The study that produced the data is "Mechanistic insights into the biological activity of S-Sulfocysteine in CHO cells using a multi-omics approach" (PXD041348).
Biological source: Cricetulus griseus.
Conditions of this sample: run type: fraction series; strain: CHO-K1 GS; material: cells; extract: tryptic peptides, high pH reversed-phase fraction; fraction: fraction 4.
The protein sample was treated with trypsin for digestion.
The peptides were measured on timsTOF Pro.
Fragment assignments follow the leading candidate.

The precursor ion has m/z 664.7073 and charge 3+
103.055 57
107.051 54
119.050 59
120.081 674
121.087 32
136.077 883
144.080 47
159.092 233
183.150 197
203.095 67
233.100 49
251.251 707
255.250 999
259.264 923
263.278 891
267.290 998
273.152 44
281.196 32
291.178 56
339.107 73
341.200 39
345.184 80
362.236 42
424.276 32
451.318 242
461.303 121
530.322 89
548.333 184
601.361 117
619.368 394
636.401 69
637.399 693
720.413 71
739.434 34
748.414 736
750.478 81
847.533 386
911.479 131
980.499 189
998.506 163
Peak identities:
* 451.318 = y1+ +K[TMTpro]
* 637.399 = y2+ +W
* 750.478 = y3+ +I
* 847.533 = y4+ +P
* 424.276 = y4++
* 362.236 = b1+ +[TMTpro]-G
* 461.303 = b2+ +V
* 548.333 = b3+ +S
* 619.368 = b4+ +A
* 748.414 = b5+ +E
* 911.479 = b6+ +Y
* 998.506 = b7+ +S
* 530.322 = b3-H2O+
* 601.361 = b4-H2O+
* 980.499 = b7-H2O+
* 120.081 = imm F
* 136.077 = imm Y
* 159.092 = imm W
ID: [TMTpro]-GVSAEYSFPIWK[TMTpro]
Posterior probability: 99%
Runners-up: nothing close
PTMs: a TMTpro tag on the N-terminus and a TMTpro tag on K12 | Chemical formula: C83[13C]14H144N16[15N]4O24 | Precursor mass error: -0.6 ppm | Explained intensity: 49% | Bonds covered: 11 of 11 | Precursor neutral mass: 1991.100 Da